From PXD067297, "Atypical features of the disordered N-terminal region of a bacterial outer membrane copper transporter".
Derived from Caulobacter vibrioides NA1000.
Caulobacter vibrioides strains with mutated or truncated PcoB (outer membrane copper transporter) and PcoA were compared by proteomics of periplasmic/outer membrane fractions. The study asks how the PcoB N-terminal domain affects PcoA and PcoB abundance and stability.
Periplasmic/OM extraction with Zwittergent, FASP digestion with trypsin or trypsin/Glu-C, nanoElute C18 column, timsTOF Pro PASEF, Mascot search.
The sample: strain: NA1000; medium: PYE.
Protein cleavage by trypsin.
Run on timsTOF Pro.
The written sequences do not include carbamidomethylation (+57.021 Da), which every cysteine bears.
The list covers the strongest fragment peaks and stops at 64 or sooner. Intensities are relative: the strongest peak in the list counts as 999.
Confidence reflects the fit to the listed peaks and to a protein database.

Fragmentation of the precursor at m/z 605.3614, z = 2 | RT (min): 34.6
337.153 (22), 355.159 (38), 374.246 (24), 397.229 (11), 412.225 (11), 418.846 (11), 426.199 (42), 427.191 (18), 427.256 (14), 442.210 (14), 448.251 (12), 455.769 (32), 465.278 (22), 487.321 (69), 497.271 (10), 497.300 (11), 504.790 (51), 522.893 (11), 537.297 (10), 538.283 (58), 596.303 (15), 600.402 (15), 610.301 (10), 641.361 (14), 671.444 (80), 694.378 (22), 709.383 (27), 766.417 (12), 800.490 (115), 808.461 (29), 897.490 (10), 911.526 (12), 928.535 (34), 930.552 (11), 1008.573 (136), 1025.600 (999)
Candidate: AIPQEAIIGVAK
P(correct): 99%
Other possibilities: nothing close
Theoretical neutral mass: 1208.7129 Da; Protein: TonB-dependent maltose outer membrane transporter malA (malA, A0A0H3C8W8); Protein's organism: Caulobacter vibrioides; Neutral mass: 1208.708 Da
Interpreted peaks: 337.153 internal-PQE-H2O, 355.159 internal-PQE, 374.246 y4, 426.199 internal-PQEA, 427.256 internal-EAII, 455.769 y9-H2O++, 487.321 y5, 504.790 y10-NH3++, 600.402 y6, 671.444 y7, 800.490 y8, 911.526 y9-NH3, 928.535 y9, 1008.573 y10-NH3, 1025.600 y10